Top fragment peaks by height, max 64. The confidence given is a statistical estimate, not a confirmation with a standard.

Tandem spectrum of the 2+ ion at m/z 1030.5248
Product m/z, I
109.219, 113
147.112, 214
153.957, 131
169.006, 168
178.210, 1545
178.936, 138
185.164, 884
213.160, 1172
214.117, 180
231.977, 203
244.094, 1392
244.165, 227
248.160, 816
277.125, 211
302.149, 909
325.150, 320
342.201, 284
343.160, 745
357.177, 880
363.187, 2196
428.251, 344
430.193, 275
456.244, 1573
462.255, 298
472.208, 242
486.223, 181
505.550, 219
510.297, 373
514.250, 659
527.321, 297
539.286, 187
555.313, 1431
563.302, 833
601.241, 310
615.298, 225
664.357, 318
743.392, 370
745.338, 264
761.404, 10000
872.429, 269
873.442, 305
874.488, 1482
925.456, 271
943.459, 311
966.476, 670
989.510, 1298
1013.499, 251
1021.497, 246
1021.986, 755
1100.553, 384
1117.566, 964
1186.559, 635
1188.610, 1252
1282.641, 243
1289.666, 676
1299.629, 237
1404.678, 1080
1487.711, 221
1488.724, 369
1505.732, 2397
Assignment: VLENVTDTAQDIPTTVDTK [secure, 99%]
Modified residues: none; Theoretical neutral mass: 2059.0321 Da; Precursor mass error: +1.4 ppm; Cleavages seen: 17 of 18; Cleavage: one end was not made by the enzyme; Stretches of unproven order: V1-L2
What each peak is:
761.404	y7
1505.732	y14
363.187	y3
456.244	b4
874.488	y8
555.313	b5
244.094	internal EN
989.510	y9
1188.610	y11
213.160	b2
1404.678	y13
1117.566	y10
185.164	a2
357.177	internal LEN
563.302	y5
248.160	y2
343.160	internal ENV
1289.666	y12
514.250	internal PTTVD
1186.559	b11
1100.553	y10-NH3
743.392	y7-H2O
1488.724	y14-NH3
428.251	a4
325.150	internal ENV-H2O
664.357	y6
943.459	b9
462.255	y4
527.321	a5
342.201	b3
430.193	internal NVTD
925.456	b9-H2O
872.429	b8
1299.629	b12
615.298	internal PTTVDT
1487.711	y14-H2O
147.112	y1
214.117	internal NV

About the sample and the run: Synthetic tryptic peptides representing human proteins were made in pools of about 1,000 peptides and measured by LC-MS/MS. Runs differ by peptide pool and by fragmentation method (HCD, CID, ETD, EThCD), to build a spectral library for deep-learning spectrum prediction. The fragmentation method was HCD, and the measurements were made on Orbitrap Fusion ETD. These are synthetic peptides, not a digest.